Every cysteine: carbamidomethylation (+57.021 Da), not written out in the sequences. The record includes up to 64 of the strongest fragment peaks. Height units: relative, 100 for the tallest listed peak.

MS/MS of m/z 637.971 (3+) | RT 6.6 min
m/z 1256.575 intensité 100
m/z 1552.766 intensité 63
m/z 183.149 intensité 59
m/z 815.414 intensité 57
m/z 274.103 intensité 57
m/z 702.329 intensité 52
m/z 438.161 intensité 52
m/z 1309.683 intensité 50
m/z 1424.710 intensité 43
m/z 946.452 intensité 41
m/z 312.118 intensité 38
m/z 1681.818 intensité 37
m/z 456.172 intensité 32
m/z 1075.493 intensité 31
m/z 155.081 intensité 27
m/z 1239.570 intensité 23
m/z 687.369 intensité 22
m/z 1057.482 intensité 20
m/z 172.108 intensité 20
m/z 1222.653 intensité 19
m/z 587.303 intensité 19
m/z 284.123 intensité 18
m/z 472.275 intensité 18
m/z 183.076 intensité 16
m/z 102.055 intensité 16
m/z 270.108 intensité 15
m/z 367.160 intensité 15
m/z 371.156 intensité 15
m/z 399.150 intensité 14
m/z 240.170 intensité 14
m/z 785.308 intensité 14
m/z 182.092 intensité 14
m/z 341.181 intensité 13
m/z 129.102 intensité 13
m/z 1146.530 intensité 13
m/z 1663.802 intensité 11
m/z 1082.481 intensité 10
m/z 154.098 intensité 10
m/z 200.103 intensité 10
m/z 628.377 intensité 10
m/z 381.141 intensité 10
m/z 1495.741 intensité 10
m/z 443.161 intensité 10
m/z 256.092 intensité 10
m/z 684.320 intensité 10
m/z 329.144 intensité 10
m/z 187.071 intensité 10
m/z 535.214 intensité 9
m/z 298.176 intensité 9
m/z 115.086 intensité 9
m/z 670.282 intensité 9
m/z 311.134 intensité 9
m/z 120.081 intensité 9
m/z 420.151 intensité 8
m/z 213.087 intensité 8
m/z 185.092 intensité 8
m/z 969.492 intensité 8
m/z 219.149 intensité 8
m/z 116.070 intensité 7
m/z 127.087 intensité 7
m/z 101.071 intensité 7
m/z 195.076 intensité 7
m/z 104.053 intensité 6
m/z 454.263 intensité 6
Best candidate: ETEGADSPRPEDSGIVPR (90%)
Mods: none | Chemical formula: C78H126N24O32 | Explained intensity: 28% | Bonds covered: 8 of 17 | Neutral mass: 1910.891 Da | Residues the ladder does not order: E1-T2, P8-R9, P10-D12, S13-R18
Ion assignments:
102.055: a1
213.087: b2-H2O
256.092: int ADS-H2O
274.103: int ADS
371.156: int ADSP
399.150: b4-H2O
628.377: y6
969.492: y9
1222.653: y11
1309.683: y12
1424.710: y13
1495.741: y14
1552.766: y15
1663.802: y16-H2O
1681.818: y16

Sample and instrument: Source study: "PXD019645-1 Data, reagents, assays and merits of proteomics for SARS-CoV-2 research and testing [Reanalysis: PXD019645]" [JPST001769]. enzyme=trypsin. Data were collected on Orbitrap Fusion Lumos.